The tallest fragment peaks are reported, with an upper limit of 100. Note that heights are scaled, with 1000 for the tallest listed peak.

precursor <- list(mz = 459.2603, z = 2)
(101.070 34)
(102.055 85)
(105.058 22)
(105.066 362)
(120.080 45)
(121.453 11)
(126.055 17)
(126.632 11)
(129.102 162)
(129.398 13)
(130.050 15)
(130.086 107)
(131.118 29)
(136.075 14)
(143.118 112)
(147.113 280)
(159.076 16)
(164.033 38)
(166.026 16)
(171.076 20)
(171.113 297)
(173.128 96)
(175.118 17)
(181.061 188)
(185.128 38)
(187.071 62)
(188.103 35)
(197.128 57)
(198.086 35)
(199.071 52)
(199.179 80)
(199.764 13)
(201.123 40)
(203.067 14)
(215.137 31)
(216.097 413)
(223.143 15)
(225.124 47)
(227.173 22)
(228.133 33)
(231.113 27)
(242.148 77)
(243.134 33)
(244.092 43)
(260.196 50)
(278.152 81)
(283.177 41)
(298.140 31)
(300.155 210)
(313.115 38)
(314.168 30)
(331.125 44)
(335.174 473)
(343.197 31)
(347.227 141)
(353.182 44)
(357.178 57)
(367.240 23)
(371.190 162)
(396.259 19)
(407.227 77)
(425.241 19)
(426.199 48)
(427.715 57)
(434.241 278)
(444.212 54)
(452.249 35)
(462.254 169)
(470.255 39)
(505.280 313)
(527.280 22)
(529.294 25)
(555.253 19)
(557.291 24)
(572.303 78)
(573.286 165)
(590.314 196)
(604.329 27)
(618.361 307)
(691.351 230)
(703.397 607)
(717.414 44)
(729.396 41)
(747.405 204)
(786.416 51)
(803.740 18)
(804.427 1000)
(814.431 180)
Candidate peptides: {"LGELAVGMK": 0.99}
PTMs: none; Elemental formula: C40H72N10O12S; Theoretical neutral mass: 916.5052 Da; Matched intensity: 50%; Backbone bonds with an ion: 8 of 8; Neutral mass: 916.506 Da
Identified fragments: 804.43 is y8, 335.17 is y3, 505.28 is y5, 618.36 is y6, 171.11 is b2, 147.11 is y1, 434.24 is y4, 300.16 is b3, 747.41 is y7, 129.10 is y1-18, 371.19 is int(GELA), 143.12 is a2, 130.09 is y1-17, 102.06 is E immonium, 278.15 is y2, 187.07 is int(GE), 786.42 is y8-18, 225.12 is int(EL-18), 729.40 is y7-18, 185.13 is int(LA), 228.13 is int(AVG), 243.13 is int(EL), 215.14 is int(EL-28), 314.17 is int(ELA), 159.08 is int(GE-28)

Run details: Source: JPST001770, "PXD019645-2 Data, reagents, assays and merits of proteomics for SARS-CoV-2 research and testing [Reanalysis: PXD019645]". Enzymatic digestion was performed using trypsin. Instrument: Orbitrap Fusion Lumos.